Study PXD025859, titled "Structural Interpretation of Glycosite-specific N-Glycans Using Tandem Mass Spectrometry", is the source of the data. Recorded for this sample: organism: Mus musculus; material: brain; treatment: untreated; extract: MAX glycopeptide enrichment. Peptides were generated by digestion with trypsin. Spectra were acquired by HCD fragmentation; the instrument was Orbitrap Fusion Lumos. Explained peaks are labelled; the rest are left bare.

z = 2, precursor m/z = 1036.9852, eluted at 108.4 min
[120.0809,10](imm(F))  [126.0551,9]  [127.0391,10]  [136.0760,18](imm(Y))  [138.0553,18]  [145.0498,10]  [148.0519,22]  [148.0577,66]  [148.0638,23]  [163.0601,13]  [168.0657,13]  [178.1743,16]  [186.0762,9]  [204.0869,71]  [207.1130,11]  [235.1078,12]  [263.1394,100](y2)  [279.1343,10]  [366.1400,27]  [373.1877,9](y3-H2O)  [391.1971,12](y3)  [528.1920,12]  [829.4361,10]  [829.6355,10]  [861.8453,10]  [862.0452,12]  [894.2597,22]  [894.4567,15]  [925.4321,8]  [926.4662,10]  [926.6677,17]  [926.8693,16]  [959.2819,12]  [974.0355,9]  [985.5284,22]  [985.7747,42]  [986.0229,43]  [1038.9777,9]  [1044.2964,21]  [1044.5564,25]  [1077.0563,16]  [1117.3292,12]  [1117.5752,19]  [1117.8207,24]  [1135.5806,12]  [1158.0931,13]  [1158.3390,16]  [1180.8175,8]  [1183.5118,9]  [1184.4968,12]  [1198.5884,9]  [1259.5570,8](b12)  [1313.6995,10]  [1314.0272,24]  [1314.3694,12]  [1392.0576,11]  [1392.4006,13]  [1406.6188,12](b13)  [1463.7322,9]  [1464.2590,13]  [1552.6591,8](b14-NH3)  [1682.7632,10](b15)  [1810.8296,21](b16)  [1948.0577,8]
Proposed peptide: VTLDEAGNEGSWFYIQPF
P(correct): 60%
Also possible: none
Neutral mass: 2071.956 Da